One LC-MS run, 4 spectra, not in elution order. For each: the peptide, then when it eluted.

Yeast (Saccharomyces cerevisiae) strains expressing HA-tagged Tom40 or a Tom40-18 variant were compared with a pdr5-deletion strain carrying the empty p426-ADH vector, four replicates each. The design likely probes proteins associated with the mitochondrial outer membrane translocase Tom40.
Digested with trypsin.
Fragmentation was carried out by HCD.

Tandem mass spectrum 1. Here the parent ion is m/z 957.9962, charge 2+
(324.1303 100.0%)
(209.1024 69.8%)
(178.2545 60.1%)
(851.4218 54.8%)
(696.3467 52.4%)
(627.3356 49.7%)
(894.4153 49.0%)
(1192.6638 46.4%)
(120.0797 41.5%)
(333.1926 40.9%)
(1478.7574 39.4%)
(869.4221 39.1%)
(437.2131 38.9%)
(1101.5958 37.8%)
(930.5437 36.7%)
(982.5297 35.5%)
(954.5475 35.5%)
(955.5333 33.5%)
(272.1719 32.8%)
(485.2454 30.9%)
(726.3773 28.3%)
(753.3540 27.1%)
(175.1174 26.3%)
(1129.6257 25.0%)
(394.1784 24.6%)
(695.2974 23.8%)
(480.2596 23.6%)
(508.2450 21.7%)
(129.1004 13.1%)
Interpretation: AHDIATNPNAAIVFFWK, near certain
What each peak is:
(324.1303 100.0%) [b3]
(209.1024 69.8%) [b2]
(178.2545 60.1%) [unknown]
(851.4218 54.8%) [unknown]
(696.3467 52.4%) [unknown]
(627.3356 49.7%) [y4]
(894.4153 49.0%) [unknown]
(1192.6638 46.4%) [y10]
(120.0797 41.5%) [Imm-F]
(333.1926 40.9%) [y2]
(1478.7574 39.4%) [y13]
(869.4221 39.1%) [unknown]
(437.2131 38.9%) [b4]
(1101.5958 37.8%) [unknown]
(930.5437 36.7%) [unknown]
(982.5297 35.5%) [unknown]
(954.5475 35.5%) [unknown]
(955.5333 33.5%) [unknown]
(272.1719 32.8%) [unknown]
(485.2454 30.9%) [unknown]
(726.3773 28.3%) [unknown]
(753.3540 27.1%) [unknown]
(175.1174 26.3%) [unknown]
(1129.6257 25.0%) [unknown]
(394.1784 24.6%) [unknown]
(695.2974 23.8%) [unknown]
(480.2596 23.6%) [y3]
(508.2450 21.7%) [b5]
(129.1004 13.1%) [y1-H2O]
RT (min): 103.1

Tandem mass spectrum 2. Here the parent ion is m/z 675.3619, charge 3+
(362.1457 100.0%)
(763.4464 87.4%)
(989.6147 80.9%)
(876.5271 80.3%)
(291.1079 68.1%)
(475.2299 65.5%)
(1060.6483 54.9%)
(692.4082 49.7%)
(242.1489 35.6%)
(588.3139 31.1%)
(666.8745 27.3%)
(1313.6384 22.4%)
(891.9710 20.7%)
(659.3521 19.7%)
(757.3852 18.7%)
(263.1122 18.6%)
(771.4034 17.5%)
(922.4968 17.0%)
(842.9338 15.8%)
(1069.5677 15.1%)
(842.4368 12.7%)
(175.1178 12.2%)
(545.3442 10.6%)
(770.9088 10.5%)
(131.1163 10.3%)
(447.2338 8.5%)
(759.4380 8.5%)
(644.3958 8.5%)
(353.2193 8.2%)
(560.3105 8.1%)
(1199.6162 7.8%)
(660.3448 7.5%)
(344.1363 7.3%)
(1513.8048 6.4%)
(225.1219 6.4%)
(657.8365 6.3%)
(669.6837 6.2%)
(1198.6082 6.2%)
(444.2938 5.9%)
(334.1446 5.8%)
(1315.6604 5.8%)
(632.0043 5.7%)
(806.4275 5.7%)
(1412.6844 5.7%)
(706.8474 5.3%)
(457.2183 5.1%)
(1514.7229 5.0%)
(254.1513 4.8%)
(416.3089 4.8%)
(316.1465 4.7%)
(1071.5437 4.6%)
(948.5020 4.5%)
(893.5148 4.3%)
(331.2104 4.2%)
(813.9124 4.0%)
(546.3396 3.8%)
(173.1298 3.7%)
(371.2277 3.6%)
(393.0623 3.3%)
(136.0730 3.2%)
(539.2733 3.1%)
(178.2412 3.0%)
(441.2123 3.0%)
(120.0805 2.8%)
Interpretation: LQVGITVDEFYDDILKR, near certain
What each peak is:
(362.1457 100.0%) [unknown]
(763.4464 87.4%) [unknown]
(989.6147 80.9%) [unknown]
(876.5271 80.3%) [unknown]
(291.1079 68.1%) [unknown]
(475.2299 65.5%) [unknown]
(1060.6483 54.9%) [unknown]
(692.4082 49.7%) [unknown]
(242.1489 35.6%) [b2]
(588.3139 31.1%) [unknown]
(666.8745 27.3%) [unknown]
(1313.6384 22.4%) [y10]
(891.9710 20.7%) [y15++]
(659.3521 19.7%) [unknown]
(757.3852 18.7%) [y12++]
(263.1122 18.6%) [unknown]
(771.4034 17.5%) [unknown]
(922.4968 17.0%) [y7]
(842.9338 15.8%) [y14++ isotope]
(1069.5677 15.1%) [y8]
(842.4368 12.7%) [y14++]
(175.1178 12.2%) [y1]
(545.3442 10.6%) [unknown]
(770.9088 10.5%) [unknown]
(131.1163 10.3%) [unknown]
(447.2338 8.5%) [unknown]
(759.4380 8.5%) [y6]
(644.3958 8.5%) [unknown]
(353.2193 8.2%) [unknown]
(560.3105 8.1%) [unknown]
(1199.6162 7.8%) [y9 isotope]
(660.3448 7.5%) [unknown]
(344.1363 7.3%) [unknown]
(1513.8048 6.4%) [unknown]
(225.1219 6.4%) [b2-NH3]
(657.8365 6.3%) [unknown]
(669.6837 6.2%) [p-NH3+++]
(1198.6082 6.2%) [y9]
(444.2938 5.9%) [unknown]
(334.1446 5.8%) [unknown]
(1315.6604 5.8%) [unknown]
(632.0043 5.7%) [unknown]
(806.4275 5.7%) [unknown]
(1412.6844 5.7%) [y11]
(706.8474 5.3%) [y11++]
(457.2183 5.1%) [unknown]
(1514.7229 5.0%) [unknown]
(254.1513 4.8%) [unknown]
(416.3089 4.8%) [unknown]
(316.1465 4.7%) [unknown]
(1071.5437 4.6%) [unknown]
(948.5020 4.5%) [unknown]
(893.5148 4.3%) [unknown]
(331.2104 4.2%) [unknown]
(813.9124 4.0%) [y13++]
(546.3396 3.8%) [unknown]
(173.1298 3.7%) [unknown]
(371.2277 3.6%) [unknown]
(393.0623 3.3%) [unknown]
(136.0730 3.2%) [Imm-Y]
(539.2733 3.1%) [unknown]
(178.2412 3.0%) [unknown]
(441.2123 3.0%) [unknown]
(120.0805 2.8%) [Imm-F]
RT (min): 106.0

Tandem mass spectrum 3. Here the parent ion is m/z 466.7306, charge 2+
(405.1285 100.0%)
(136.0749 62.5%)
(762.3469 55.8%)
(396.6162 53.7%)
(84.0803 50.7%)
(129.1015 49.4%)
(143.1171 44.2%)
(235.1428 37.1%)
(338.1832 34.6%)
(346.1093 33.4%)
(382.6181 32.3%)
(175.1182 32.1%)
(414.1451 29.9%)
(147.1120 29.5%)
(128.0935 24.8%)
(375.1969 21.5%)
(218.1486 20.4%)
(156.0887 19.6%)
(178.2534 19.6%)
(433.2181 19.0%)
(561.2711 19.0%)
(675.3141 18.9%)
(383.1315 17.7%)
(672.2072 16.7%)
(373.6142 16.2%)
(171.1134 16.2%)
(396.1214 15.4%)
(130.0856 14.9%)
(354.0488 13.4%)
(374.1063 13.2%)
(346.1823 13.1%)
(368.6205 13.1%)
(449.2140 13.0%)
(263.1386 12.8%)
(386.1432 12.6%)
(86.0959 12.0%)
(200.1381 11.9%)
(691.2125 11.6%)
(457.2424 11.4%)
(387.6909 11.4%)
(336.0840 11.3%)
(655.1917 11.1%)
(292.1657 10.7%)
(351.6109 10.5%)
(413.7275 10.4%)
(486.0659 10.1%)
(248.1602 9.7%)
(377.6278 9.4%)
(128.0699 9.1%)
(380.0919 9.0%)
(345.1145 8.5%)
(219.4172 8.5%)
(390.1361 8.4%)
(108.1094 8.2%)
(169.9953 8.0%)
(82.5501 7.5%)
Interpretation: GISNQSGNR, near certain
What each peak is:
(405.1285 100.0%) [unknown]
(136.0749 62.5%) [unknown]
(762.3469 55.8%) [y7]
(396.6162 53.7%) [unknown]
(84.0803 50.7%) [unknown]
(129.1015 49.4%) [unknown]
(143.1171 44.2%) [a2]
(235.1428 37.1%) [unknown]
(338.1832 34.6%) [unknown]
(346.1093 33.4%) [unknown]
(382.6181 32.3%) [unknown]
(175.1182 32.1%) [y1]
(414.1451 29.9%) [unknown]
(147.1120 29.5%) [unknown]
(128.0935 24.8%) [unknown]
(375.1969 21.5%) [unknown]
(218.1486 20.4%) [unknown]
(156.0887 19.6%) [unknown]
(178.2534 19.6%) [unknown]
(433.2181 19.0%) [y4]
(561.2711 19.0%) [y5]
(675.3141 18.9%) [y6]
(383.1315 17.7%) [unknown]
(672.2072 16.7%) [unknown]
(373.6142 16.2%) [unknown]
(171.1134 16.2%) [b2]
(396.1214 15.4%) [unknown]
(130.0856 14.9%) [unknown]
(354.0488 13.4%) [unknown]
(374.1063 13.2%) [unknown]
(346.1823 13.1%) [y3]
(368.6205 13.1%) [unknown]
(449.2140 13.0%) [unknown]
(263.1386 12.8%) [unknown]
(386.1432 12.6%) [unknown]
(86.0959 12.0%) [Imm-L/I]
(200.1381 11.9%) [unknown]
(691.2125 11.6%) [unknown]
(457.2424 11.4%) [unknown]
(387.6909 11.4%) [unknown]
(336.0840 11.3%) [unknown]
(655.1917 11.1%) [unknown]
(292.1657 10.7%) [unknown]
(351.6109 10.5%) [unknown]
(413.7275 10.4%) [unknown]
(486.0659 10.1%) [unknown]
(248.1602 9.7%) [unknown]
(377.6278 9.4%) [unknown]
(128.0699 9.1%) [unknown]
(380.0919 9.0%) [unknown]
(345.1145 8.5%) [unknown]
(219.4172 8.5%) [unknown]
(390.1361 8.4%) [unknown]
(108.1094 8.2%) [unknown]
(169.9953 8.0%) [unknown]
(82.5501 7.5%) [unknown]
RT (min): 32.2

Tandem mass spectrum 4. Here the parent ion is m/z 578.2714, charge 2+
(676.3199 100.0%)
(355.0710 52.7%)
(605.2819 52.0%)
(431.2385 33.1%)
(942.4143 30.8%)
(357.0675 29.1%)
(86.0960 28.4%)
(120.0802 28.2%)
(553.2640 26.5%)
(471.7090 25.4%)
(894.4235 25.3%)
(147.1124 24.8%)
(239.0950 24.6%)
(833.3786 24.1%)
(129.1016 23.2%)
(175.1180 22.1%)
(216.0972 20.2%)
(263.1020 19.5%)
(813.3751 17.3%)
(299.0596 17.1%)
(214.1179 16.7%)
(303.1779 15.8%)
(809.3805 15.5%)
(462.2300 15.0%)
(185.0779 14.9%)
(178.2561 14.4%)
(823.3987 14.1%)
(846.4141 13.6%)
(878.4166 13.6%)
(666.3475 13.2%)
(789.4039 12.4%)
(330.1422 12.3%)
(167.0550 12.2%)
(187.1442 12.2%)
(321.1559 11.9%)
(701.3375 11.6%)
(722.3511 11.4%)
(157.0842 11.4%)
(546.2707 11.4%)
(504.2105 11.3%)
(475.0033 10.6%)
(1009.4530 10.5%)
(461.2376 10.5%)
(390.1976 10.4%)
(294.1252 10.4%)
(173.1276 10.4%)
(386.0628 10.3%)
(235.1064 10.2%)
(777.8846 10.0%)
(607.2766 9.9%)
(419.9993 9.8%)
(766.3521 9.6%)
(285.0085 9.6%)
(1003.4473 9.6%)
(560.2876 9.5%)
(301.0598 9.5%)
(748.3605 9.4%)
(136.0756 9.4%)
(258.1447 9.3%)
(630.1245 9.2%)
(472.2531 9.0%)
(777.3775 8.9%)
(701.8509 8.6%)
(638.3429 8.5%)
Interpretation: VNEM[Oxidation]IYNEK, near certain
What each peak is:
(676.3199 100.0%) [unknown]
(355.0710 52.7%) [unknown]
(605.2819 52.0%) [unknown]
(431.2385 33.1%) [unknown]
(942.4143 30.8%) [y7]
(357.0675 29.1%) [unknown]
(86.0960 28.4%) [Imm-L/I]
(120.0802 28.2%) [unknown]
(553.2640 26.5%) [y4]
(471.7090 25.4%) [y7++]
(894.4235 25.3%) [unknown]
(147.1124 24.8%) [y1]
(239.0950 24.6%) [unknown]
(833.3786 24.1%) [unknown]
(129.1016 23.2%) [y1-H2O]
(175.1180 22.1%) [unknown]
(216.0972 20.2%) [unknown]
(263.1020 19.5%) [unknown]
(813.3751 17.3%) [y6]
(299.0596 17.1%) [unknown]
(214.1179 16.7%) [b2]
(303.1779 15.8%) [unknown]
(809.3805 15.5%) [unknown]
(462.2300 15.0%) [unknown]
(185.0779 14.9%) [unknown]
(178.2561 14.4%) [unknown]
(823.3987 14.1%) [unknown]
(846.4141 13.6%) [unknown]
(878.4166 13.6%) [unknown]
(666.3475 13.2%) [y5]
(789.4039 12.4%) [unknown]
(330.1422 12.3%) [unknown]
(167.0550 12.2%) [unknown]
(187.1442 12.2%) [unknown]
(321.1559 11.9%) [unknown]
(701.3375 11.6%) [unknown]
(722.3511 11.4%) [unknown]
(157.0842 11.4%) [unknown]
(546.2707 11.4%) [p-CH4SO++]
(504.2105 11.3%) [unknown]
(475.0033 10.6%) [unknown]
(1009.4530 10.5%) [unknown]
(461.2376 10.5%) [unknown]
(390.1976 10.4%) [y3]
(294.1252 10.4%) [unknown]
(173.1276 10.4%) [unknown]
(386.0628 10.3%) [unknown]
(235.1064 10.2%) [unknown]
(777.8846 10.0%) [unknown]
(607.2766 9.9%) [unknown]
(419.9993 9.8%) [unknown]
(766.3521 9.6%) [b6]
(285.0085 9.6%) [unknown]
(1003.4473 9.6%) [unknown]
(560.2876 9.5%) [unknown]
(301.0598 9.5%) [unknown]
(748.3605 9.4%) [unknown]
(136.0756 9.4%) [Imm-Y]
(258.1447 9.3%) [y2-H2O]
(630.1245 9.2%) [unknown]
(472.2531 9.0%) [unknown]
(777.3775 8.9%) [unknown]
(701.8509 8.6%) [unknown]
(638.3429 8.5%) [unknown]
RT (min): 55.5